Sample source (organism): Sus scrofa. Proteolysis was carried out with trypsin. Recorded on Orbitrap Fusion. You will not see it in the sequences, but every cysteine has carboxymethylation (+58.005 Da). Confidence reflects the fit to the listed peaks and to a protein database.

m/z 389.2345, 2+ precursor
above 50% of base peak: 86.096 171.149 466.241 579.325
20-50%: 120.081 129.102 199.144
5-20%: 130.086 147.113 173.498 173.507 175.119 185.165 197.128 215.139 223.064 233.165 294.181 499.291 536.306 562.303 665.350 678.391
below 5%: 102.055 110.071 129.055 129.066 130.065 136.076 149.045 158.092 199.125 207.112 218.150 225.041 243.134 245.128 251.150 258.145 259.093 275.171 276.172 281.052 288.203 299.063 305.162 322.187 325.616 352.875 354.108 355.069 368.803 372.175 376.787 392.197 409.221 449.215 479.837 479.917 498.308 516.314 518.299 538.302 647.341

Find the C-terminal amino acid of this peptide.
R, that is, arginine.

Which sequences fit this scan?
VVIGSFR 99%

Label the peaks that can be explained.
immonium L/I 86.096 | immonium F 120.081 | y1-NH3 158.092 | a2 171.149 | y1 175.119 | b2 199.144 | internal IGS 258.145 | y2-NH3 305.162 | y2 322.187 | y3-NH3 392.197 | y3 409.221 | y4-NH3 449.215 | y4 466.241 | y5-NH3 562.303 | y5 579.325 | y6 678.391